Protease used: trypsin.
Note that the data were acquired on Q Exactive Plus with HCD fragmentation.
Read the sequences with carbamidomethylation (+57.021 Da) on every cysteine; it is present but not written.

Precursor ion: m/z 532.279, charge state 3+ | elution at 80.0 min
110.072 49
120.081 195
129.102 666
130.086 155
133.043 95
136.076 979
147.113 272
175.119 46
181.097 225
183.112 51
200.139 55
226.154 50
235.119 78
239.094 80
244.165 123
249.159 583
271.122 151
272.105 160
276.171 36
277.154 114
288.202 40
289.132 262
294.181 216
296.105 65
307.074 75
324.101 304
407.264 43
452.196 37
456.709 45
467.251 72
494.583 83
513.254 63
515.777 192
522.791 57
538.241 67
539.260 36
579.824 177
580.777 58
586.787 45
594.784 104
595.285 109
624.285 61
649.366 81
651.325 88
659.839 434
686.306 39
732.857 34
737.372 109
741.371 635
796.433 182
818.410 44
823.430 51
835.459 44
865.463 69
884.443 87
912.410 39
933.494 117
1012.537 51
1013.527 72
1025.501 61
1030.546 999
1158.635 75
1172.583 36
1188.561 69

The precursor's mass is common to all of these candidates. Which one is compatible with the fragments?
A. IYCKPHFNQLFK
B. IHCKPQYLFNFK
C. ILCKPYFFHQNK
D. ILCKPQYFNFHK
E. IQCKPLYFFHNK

It is A, IYCKPHFNQLFK. How many b and y ions does each candidate match? 17 for A, 4 for B, 2 for C, 2 for D and 2 for E.

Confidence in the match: confident
Marked peaks:
mz,ion
110.072,imm H
120.081,imm F
129.102,y(1)-H2O
130.086,y(1)-NH3
133.043,imm C(cam)
136.076,imm Y
147.113,y(1)
226.154,internal KP
235.119,internal PH
249.159,a(2)
276.171,y(2)-H2O
277.154,b(2)
289.132,internal CK
294.181,y(2)
296.105,internal YC-CO
324.101,internal YC
407.264,y(3)
452.196,internal YCK
467.251,y(7) 2+
494.583,y(11) 3+
515.777,y(8) 2+
579.824,y(9) 2+
594.784,b(9) 2+
595.285,b(9) 2+ isotope
624.285,internal PHFNQ
649.366,y(5)
651.325,b(10) 2+
659.839,y(10) 2+
732.857,y(11)-NH3 2+
737.372,internal PHFNQL
741.371,y(11) 2+
796.433,y(6)
933.494,y(7)
1013.527,y(8)-NH3
1030.546,y(8)
1158.635,y(9)
1188.561,b(9)